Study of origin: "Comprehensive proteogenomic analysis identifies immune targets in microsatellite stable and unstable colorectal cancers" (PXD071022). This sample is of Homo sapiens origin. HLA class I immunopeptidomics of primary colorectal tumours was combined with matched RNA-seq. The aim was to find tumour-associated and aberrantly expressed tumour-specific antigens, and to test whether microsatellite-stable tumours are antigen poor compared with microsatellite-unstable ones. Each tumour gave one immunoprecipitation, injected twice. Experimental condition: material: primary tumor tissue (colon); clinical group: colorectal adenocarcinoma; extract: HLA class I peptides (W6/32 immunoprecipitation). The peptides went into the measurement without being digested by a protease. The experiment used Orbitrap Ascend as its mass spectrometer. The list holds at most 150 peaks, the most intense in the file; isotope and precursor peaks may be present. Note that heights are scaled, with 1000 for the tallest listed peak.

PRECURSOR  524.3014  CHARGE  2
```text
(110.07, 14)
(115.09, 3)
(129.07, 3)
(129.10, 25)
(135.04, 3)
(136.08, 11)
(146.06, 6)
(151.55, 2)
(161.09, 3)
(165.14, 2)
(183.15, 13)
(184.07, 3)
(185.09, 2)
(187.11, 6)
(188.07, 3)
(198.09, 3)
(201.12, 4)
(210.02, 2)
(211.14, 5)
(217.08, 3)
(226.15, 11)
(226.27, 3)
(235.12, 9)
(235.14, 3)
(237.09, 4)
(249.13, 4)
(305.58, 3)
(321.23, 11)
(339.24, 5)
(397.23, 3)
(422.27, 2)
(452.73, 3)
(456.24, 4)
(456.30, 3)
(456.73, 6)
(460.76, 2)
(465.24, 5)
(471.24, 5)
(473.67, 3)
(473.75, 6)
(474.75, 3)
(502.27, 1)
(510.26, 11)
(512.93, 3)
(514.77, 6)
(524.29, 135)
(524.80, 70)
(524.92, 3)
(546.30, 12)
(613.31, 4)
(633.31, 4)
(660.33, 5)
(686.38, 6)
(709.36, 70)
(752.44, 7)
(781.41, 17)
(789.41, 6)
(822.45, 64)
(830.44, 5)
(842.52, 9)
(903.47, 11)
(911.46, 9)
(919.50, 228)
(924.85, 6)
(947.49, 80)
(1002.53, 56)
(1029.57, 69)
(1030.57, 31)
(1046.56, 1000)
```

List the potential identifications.
KPIYQRTAA, probability 99%

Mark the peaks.
161.09 is y2 +AA; 546.30 is y5 +QRT; 709.36 is y6 +Y; 822.45 is y7 +I; 919.50 is y8 +P; 226.15 is b2 +KP; 339.24 is b3 +I; 321.23 is b3-18; 502.27 is internal PIYQ; 136.08 is immonium Y

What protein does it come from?
S-adenosylmethionine synthase isoform type-2 (MAT2A, P31153), residues 368 to 376.

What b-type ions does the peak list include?
b2 and b3.